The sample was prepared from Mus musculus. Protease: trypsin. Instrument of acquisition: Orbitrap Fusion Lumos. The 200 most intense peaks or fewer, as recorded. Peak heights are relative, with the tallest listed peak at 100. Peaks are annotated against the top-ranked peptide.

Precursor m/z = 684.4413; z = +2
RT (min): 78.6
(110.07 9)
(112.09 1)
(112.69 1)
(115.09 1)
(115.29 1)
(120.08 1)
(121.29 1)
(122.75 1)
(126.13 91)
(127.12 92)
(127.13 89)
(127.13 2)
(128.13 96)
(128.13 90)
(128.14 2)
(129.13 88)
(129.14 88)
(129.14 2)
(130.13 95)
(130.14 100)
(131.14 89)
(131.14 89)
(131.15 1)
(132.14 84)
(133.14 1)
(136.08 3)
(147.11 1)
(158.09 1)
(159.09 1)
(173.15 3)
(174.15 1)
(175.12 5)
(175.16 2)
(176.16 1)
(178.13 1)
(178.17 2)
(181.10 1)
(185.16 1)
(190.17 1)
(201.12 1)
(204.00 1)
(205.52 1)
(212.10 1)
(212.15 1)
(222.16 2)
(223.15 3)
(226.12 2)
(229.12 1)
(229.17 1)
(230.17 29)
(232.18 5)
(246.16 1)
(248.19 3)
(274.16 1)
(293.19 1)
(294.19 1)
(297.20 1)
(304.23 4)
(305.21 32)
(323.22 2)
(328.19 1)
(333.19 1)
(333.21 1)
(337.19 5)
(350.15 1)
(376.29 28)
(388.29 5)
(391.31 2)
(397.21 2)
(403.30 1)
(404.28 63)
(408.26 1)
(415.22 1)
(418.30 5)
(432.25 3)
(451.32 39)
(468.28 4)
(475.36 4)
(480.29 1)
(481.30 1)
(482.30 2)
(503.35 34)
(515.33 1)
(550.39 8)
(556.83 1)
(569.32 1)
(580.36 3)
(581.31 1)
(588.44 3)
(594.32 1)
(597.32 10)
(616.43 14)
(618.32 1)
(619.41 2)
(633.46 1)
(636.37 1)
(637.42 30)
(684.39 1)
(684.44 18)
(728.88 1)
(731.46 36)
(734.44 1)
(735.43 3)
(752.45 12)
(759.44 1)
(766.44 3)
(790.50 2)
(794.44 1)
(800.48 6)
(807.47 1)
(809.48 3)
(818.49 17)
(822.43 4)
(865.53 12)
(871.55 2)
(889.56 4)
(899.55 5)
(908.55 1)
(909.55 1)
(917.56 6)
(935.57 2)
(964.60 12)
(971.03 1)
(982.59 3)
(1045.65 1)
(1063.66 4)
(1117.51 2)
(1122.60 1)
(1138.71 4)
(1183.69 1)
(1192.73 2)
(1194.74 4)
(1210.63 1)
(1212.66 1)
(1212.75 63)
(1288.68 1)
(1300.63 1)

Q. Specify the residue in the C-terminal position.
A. K, lysine.

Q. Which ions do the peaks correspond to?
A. 451.32 = y1 +K[TMTpro], 550.39 = y2 +V, 637.42 = y3 +S, 752.45 = y4 +D, 865.53 = y5 +L, 964.60 = y6 +V, 404.28 = b1 +[TMTpro]-V, 503.35 = b2 +V, 616.43 = b3 +L, 731.46 = b4 +D, 818.49 = b5 +S, 917.56 = b6 +V, 619.41 = y3-H2O, 734.44 = y4-H2O, 800.48 = b5-H2O, 899.55 = b6-H2O, 376.29 = a1, 475.36 = a2, 588.44 = a3, 790.50 = a5, 889.56 = a6, 684.44 = parent++, 201.12 = internal LD-CO, 229.12 = internal LD, 328.19 = internal VLD, 415.22 = internal VLDS, 305.21 = whole tag, 126.13 = tag reporter, 127.12 = tag reporter, 127.13 = tag reporter, 127.13 = tag reporter, 128.13 = tag reporter, 128.13 = tag reporter, 128.14 = tag reporter, 129.13 = tag reporter, 129.14 = tag reporter, 129.14 = tag reporter, 130.13 = tag reporter, 130.14 = tag reporter, 131.14 = tag reporter, 131.14 = tag reporter, 131.15 = tag reporter, 132.14 = tag reporter, 133.14 = tag reporter

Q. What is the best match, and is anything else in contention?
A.
  [TMTpro]-VVLDSVK[TMTpro], 99%

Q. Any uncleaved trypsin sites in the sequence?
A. No, none.

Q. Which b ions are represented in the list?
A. b1, b2, b3, b4, b5 and b6.

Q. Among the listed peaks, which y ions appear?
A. y1, y2, y3, y4, y5 and y6.

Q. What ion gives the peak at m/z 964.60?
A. The signal at m/z 964.60 corresponds to y6, namely the last 6 residues (VLDSVK), charge 1+.